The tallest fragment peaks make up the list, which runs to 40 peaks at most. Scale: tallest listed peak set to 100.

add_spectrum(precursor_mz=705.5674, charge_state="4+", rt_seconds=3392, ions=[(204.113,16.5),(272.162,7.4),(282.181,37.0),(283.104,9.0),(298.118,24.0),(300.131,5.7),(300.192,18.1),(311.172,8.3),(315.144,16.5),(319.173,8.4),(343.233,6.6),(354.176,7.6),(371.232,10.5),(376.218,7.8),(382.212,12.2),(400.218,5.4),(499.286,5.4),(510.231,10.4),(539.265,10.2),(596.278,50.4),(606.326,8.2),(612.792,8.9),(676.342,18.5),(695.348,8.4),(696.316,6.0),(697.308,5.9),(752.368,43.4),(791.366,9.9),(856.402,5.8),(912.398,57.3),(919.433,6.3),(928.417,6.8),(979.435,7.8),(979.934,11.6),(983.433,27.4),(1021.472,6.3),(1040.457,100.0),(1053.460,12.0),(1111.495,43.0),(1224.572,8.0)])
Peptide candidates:
1. WQEGNVFSC[+57.0215]SVM[+15.9949]HEALHN[+0.9840]HYTQK (fair)
2. WQEGNVFSC[+57.0215]SVMH[+15.9949]EALHN[+0.9840]HYTQK (speculative)
Taxon: Homo sapiens | Neutral mass: 2818.240 Da
Assignments, assuming the first: b2-NH3 (298.12) | b2 (315.14) | y3 (376.22) | y10-NH3²⁺ (612.79) | y5 (676.34) | b6-H2O (696.32) | y6 (791.37) | y14²⁺ (856.40) | y7 (928.42) | y16²⁺ (979.93) | y17²⁺ (1053.46) | y10-NH3 (1224.57)

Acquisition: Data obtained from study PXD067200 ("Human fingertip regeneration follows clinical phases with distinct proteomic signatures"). Sampled organism(s): Homo sapiens. Experimental condition: material: wound fluid; clinical group: fingertip amputation wound; treatment: silicone finger cap. Protein digestion was performed with trypsin. Which instrument? Q Exactive HF.